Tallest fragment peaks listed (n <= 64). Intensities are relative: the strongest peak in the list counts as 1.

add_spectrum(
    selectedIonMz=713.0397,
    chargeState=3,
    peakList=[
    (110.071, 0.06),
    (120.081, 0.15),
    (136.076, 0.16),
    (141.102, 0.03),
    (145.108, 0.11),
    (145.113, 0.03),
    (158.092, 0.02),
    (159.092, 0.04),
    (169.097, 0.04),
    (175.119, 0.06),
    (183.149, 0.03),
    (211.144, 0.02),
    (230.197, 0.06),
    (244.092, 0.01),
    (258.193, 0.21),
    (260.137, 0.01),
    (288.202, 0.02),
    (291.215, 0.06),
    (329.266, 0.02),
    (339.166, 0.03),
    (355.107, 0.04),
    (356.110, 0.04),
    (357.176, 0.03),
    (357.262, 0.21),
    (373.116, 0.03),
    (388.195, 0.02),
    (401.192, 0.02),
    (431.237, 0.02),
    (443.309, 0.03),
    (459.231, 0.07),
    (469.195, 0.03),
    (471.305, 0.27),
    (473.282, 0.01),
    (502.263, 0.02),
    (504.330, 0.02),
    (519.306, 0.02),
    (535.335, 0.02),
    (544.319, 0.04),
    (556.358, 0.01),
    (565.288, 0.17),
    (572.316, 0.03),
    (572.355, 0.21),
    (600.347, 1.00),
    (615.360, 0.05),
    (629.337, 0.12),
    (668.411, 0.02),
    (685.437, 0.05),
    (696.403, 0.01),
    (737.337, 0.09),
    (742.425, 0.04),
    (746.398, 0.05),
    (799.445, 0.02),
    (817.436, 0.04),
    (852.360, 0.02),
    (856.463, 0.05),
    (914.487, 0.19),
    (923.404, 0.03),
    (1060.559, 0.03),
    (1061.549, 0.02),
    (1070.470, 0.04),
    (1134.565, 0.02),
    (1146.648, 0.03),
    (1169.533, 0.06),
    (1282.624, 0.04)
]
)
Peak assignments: 175.119 = y_1 +R, 473.282 = y_4 +INA, 544.319 = y_5 +A, 615.360 = y_6 +A, 746.398 = y_7 +M, 817.436 = y_8 +A, 914.487 = y_9 +P, 1134.565 = y_11 +GY, 388.195 = b_2 +[iTRAQ4plex]-EN, 459.231 = b_3 +A, 572.316 = b_4 +L, 629.337 = b_5 +G, 742.425 = b_6 +I, 799.445 = b_7 +G, 856.463 = b_8 +G, 1060.559 = b_10 +FG, 158.092 = y_1-NH3, 431.237 = a_3, 120.081 = immonium F, 136.076 = immonium Y, 145.108 = intact tag
Candidate peptides: {"[iTRAQ4plex]-ENALGIGGFGYPAMAAINAR": "99%"}
Mods: an iTRAQ 4-plex tag on the N-terminus; Elemental formula: C92[13C]3H149N26[15N]O27S; Calculated mass: 2136.0908 Da; Bond coverage: 16 of 19; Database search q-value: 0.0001; From protein: Protein disulfide-isomerase A6 (Pdia6, Q922R8); Specificity: one end was not made by the enzyme; Residues whose order the peaks leave open: E1-N2, I17-A19

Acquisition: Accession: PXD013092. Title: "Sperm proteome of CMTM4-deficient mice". The sample material stems from Mus musculus. Experimental condition: material: sperm; itraq mix: Cmtm4 knockout and wild type. For digestion, trypsin was used. The mass spectrometer was Q Exactive.